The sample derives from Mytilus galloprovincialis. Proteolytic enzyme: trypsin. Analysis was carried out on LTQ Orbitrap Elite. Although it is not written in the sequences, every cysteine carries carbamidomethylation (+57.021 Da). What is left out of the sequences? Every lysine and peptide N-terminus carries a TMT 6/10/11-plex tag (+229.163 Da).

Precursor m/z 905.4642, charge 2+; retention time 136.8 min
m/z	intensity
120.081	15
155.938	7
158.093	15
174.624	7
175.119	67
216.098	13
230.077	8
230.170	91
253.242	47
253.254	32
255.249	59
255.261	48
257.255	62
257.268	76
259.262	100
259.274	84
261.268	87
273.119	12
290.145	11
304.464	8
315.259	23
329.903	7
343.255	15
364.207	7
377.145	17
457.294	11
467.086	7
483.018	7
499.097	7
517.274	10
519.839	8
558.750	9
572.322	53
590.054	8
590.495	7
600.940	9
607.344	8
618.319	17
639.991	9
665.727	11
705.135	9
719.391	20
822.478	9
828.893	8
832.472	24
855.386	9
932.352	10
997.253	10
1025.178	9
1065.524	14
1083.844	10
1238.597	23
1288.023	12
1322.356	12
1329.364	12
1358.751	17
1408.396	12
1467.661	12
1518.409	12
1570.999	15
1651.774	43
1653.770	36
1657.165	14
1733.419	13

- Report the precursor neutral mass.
  1808.914 Da = 2 × (m/z − 1.00728).

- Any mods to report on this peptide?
  No, nothing to report.

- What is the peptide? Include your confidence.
  LNDFLSSGETNLDR [0.99]

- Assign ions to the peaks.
  230.170 (whole tag) | 175.119 (y(1)+) | 572.322 (b(3)+) | 832.472 (b(5)+) | 315.259 (a(1)+) | 1238.597 (y(11)+) | 719.391 (b(4)+) | 618.319 (y(5)+) | 377.145 (int NDF) | 158.093 (y(1)-NH3+) | 120.081 (immonium F) | 343.255 (b(1)+) | 1467.661 (y(13)+) | 273.119 (y(2)-NH3+) | 457.294 (b(2)+) | 290.145 (y(2)+) | 517.274 (y(4)+)

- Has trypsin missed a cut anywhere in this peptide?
  No missed sites.

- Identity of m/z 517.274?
  The ion y(4)+ gives the peak at m/z 517.274; it corresponds to the last 4 residues (NLDR), charge 1+.

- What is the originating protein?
  RNA helicase (MGAL_10B024638, A0A8B6FPS5), residues 395 to 408.

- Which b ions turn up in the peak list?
  b1, b2, b3, b4 and b5.